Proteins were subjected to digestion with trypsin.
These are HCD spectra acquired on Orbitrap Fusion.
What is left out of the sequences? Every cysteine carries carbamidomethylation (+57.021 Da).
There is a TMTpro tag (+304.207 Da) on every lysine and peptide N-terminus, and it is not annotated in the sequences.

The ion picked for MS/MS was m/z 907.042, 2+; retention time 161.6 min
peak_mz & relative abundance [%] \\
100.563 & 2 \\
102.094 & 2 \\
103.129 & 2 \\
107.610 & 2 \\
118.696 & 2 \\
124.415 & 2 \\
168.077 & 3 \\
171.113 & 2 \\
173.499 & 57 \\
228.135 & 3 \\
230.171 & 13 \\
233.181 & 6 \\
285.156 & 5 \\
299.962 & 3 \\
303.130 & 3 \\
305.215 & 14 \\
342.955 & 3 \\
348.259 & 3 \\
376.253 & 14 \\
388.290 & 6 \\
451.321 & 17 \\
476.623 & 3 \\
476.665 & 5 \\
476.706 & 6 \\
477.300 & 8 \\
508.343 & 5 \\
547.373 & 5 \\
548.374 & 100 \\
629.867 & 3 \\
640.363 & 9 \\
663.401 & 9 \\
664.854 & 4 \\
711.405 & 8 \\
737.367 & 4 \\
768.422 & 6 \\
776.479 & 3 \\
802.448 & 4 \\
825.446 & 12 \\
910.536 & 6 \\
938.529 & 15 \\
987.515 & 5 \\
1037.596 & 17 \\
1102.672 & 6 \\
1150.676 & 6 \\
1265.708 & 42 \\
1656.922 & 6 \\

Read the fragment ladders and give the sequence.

At charge 2+, a precursor m/z of 907.042 gives a neutral mass of 1812.069 Da.

y ladder (C-terminus first), start = water + proton (19.018):
y1 451.321: +432.303 = K(+304.21)
y2 548.374: +97.053 = P
y3 663.401: +115.027 = D
y4 776.479: +113.078 = L/I
y? 1102.672: +326.193 = a stretch of undetermined residues
Last y ion to MH+: 710.40 = a stretch of undetermined residues

From the N-terminus, the b series, with one proton (1.007) as its origin:
b1 376.253: +375.246 = A with the terminal +304.21
b2 477.300: +101.047 = T
b3 640.363: +163.063 = Y
b4 711.405: +71.042 = A
b5 768.422: +57.017 = G
b6 825.446: +57.024 = G
b7 938.529: +113.083 = L/I
b8 1037.596: +99.067 = V
b9 1150.676: +113.080 = L/I
b10 1265.708: +115.032 = D
Remainder from the last b ion to MH+ minus water: 529.36 = possibly K(+304.21) + P (order not shown)

This spectrum was matched to ATYAGGLVLDPK, which has a computed mass of 1812.064 Da. The masses do not tell L from I, so that choice is not read from the ladders.

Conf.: 0.99
Labelled peaks: [(171.11, "int(GL)"), (228.14, "int(GGL)"), (305.22, "intact tag"), (348.26, "a(1)"), (376.25, "b(1)"), (451.32, "y(1)"), (477.30, "b(2)"), (548.37, "y(2)"), (640.36, "b(3)"), (663.40, "y(3)"), (711.41, "b(4)"), (768.42, "b(5)"), (776.48, "y(4)"), (825.45, "b(6)"), (910.54, "a(7)"), (938.53, "b(7)"), (1037.60, "b(8)"), (1102.67, "y(8)"), (1150.68, "b(9)"), (1265.71, "b(10)")]